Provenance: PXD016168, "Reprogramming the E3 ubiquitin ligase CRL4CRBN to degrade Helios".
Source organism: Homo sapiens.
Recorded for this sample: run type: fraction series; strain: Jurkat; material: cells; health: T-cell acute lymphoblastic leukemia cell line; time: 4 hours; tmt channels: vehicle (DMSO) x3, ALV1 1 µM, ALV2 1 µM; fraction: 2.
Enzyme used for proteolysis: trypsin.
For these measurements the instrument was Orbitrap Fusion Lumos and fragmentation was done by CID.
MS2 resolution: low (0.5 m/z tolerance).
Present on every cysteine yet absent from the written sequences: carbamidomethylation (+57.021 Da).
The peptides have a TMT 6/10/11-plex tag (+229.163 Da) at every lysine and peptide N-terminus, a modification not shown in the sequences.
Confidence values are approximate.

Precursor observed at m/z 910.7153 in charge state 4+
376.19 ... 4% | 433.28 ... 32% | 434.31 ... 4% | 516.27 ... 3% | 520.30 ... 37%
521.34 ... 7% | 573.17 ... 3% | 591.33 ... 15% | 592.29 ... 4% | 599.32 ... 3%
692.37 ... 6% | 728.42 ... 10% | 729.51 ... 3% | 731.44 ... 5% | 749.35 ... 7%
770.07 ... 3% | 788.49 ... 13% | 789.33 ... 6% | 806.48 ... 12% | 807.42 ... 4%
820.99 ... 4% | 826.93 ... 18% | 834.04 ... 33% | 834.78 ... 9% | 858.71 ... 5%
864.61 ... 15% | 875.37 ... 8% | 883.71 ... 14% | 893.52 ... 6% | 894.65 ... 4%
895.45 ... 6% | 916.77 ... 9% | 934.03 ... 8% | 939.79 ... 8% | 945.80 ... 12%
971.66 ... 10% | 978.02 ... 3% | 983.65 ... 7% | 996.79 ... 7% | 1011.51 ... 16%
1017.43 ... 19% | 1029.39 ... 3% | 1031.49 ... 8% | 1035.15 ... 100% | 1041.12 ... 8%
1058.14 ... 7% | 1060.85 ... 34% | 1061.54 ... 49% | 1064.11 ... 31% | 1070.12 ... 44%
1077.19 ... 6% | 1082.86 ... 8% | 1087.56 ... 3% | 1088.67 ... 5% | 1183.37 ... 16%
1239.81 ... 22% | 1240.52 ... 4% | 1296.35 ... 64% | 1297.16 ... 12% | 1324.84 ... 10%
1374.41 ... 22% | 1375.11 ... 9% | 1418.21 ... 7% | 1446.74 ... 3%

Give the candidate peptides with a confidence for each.
1. AGDSEQTLQNHQQPNGGEPFLIGVSGGTASGK, probability 99%

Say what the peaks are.
mz,ion
376.19,y1
433.28,y2
434.31,y2 13C
520.30,y3
521.34,y3 13C
591.33,y4
592.29,y4 13C
692.37,y5
731.44,y6-H2O
749.35,y6
770.07,b12²⁺
788.49,y7-H2O
789.33,y7-H2O 13C
806.48,y7
807.42,y7 13C
834.04,b13²⁺
875.37,y8-H2O
893.52,y8
996.79,b17²⁺
1031.49,b8
1060.85,b18²⁺
1183.37,b20²⁺
1239.81,b21²⁺
1296.35,b22²⁺
1324.84,b23²⁺
1374.41,b24²⁺

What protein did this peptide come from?
Uridine-cytidine kinase 2 (UCK2, Q9BZX2), residues 2 to 33.

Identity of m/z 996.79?
The identity of the m/z 996.79 peak is b17²⁺: the first 17 residues (AGDSEQTLQNHQQPNGG), charge 2+.